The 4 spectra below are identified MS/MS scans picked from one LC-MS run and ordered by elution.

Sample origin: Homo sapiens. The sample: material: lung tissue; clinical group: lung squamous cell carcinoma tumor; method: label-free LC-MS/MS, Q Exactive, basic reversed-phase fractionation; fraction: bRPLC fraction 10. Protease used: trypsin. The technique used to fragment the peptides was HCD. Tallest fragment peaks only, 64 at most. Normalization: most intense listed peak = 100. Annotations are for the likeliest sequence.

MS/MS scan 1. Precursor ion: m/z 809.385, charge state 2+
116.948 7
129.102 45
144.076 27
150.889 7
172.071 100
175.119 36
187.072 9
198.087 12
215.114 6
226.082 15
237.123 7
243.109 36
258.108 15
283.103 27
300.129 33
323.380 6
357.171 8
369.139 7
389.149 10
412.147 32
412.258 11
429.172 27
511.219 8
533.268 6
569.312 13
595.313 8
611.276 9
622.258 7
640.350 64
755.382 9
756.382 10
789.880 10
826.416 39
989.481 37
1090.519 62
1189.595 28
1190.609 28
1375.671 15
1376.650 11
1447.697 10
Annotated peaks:
| m/z | ion |
|---|---|
| 175.119 | y1 +R |
| 569.312 | y4 +HKE |
| 640.350 | y5 +A |
| 755.382 | y6 +D |
| 826.416 | y7 +A |
| 989.481 | y8 +Y |
| 1090.519 | y9 +T |
| 1189.595 | y10 +V |
| 1375.671 | y12 +GE |
| 172.071 | b1 +(carb)-Q |
| 243.109 | b2 +A |
| 300.129 | b3 +G |
| 429.172 | b4 +E |
| 226.082 | b2-17 |
| 283.103 | b3-17 |
| 412.147 | b4-17 |
| 511.219 | b5-17 |
| 611.276 | b6-18 |
| 144.076 | a1 |
| 215.114 | a2 |
| 187.072 | internal GE |
| 258.108 | internal AGE |
| 1190.609 | y10 M+1 |
Shortlist:
- (carb)-QAGEVTYADAHKER (prob. 0.99)
Monoisotopic mass: 1616.7543 Da; Protein's organism: Homo sapiens; Observed mass: 1616.755 Da

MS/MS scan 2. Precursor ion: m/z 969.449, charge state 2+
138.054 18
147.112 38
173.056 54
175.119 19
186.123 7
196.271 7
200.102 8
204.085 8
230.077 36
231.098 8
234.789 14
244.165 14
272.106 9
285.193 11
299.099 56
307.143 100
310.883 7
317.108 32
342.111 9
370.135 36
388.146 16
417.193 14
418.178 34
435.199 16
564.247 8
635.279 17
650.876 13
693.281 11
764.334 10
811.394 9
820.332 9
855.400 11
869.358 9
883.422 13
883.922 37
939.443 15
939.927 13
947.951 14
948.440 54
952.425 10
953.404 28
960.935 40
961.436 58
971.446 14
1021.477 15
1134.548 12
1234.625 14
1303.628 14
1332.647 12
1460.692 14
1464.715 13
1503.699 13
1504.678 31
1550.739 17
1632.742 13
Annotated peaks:
| m/z | ion |
|---|---|
| 147.112 | y1 +K |
| 307.143 | y2 +C(cam) |
| 435.199 | y3 +Q |
| 564.247 | y4 +E |
| 635.279 | y5 +A |
| 764.334 | y6 +E |
| 1021.477 | y8 +RT |
| 1134.548 | y9 +L |
| 1550.739 | y13 |
| 811.394 | y14^2+ +A |
| 883.422 | y16^2+ +GS |
| 173.056 | b1 +(carb)-E |
| 230.077 | b2 +G |
| 317.108 | b3 +S |
| 388.146 | b4 +A |
| 1303.628 | b12 |
| 1503.699 | b14 +AE |
| 417.193 | y3-18 |
| 418.178 | y3-17 |
| 299.099 | b3-18 |
| 370.135 | b4-18 |
| 960.935 | p-17^2+ |
| 231.098 | internal TE |
| 961.436 | p-17^2+ M+1 |
Shortlist:
- (carb)-EGSASTEVLRTEAEQC(cam)K (prob. 0.99)
Monoisotopic mass: 1936.8796 Da; Protein's organism: Homo sapiens; Observed mass: 1936.883 Da

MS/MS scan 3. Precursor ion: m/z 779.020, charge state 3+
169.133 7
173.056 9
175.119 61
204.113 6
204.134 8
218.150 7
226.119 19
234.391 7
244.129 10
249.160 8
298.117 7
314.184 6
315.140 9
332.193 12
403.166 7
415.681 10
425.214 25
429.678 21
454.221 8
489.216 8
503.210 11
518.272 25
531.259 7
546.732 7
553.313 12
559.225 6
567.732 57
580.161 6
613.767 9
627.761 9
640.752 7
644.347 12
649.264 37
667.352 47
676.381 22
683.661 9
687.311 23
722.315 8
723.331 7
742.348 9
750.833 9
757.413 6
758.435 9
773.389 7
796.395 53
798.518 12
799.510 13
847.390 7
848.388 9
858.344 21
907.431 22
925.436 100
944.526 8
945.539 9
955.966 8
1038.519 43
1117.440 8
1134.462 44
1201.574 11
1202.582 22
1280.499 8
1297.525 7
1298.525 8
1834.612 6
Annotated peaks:
| m/z | ion |
|---|---|
| 175.119 | y1 +R |
| 425.214 | y3 +YS |
| 553.313 | y4 +K |
| 667.352 | y5 +N |
| 796.395 | y6 +E |
| 925.436 | y7 +E |
| 1038.519 | y8 +I |
| 1201.574 | y9 +Y |
| 955.966 | y15^2+ |
| 173.056 | b1 +(carb)-E |
| 858.344 | b7 |
| 429.678 | b7^2+ |
| 503.210 | b8^2+ +F |
| 1134.462 | b9 +E |
| 567.732 | b9^2+ |
| 1297.525 | b10 +Y |
| 649.264 | b10^2+ |
| 907.431 | y7-18 |
| 454.221 | y7-18^2+ |
| 1117.440 | b9-17 |
| 559.225 | b9-17^2+ |
| 1280.499 | b10-17 |
| 640.752 | b10-17^2+ |
| 1298.525 | b10 M+1 |
Shortlist:
- (carb)-EDHGRGYFEYIEENKYSR (prob. 0.99)
Monoisotopic mass: 2334.0301 Da; Protein's organism: Homo sapiens; Observed mass: 2334.038 Da

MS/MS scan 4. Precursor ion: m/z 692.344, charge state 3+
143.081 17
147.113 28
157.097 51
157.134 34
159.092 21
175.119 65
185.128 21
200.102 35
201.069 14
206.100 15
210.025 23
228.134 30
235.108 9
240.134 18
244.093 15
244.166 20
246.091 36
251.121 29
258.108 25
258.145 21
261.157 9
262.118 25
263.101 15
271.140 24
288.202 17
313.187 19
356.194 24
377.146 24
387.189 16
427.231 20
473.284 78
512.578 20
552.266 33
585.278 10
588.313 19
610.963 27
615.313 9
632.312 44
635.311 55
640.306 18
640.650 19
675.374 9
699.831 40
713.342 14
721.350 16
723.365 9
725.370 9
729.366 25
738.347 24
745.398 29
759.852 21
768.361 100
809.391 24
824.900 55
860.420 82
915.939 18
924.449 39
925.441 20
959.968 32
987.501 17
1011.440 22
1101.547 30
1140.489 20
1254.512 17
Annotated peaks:
| m/z | ion |
|---|---|
| 175.119 | y1 +R |
| 473.284 | y4 +AQV |
| 588.313 | y5 +D |
| 725.370 | y6 +H |
| 635.311 | y10^2+ |
| 699.831 | y11^2+ +E |
| 768.361 | y12^2+ +H |
| 824.900 | y13^2+ +L |
| 860.420 | y14^2+ +A |
| 924.449 | y15^2+ +Q |
| 959.968 | y16^2+ +A |
| 157.097 | b1 +(carb)-L |
| 228.134 | b2 +A |
| 356.194 | b3 +Q |
| 427.231 | b4 +A |
| 759.852 | y12-17^2+ |
| 915.939 | y15-17^2+ |
| 157.134 | internal AL-28 |
| 185.128 | internal AL |
| 200.102 | internal AQ |
| 258.108 | internal EQ |
| 271.140 | internal AQA |
| 313.187 | internal QAL |
Shortlist:
- (carb)-LAQALHEMREQHDAQVR (prob. 0.99)
Monoisotopic mass: 2074.0127 Da; Protein's organism: Homo sapiens; Observed mass: 2074.010 Da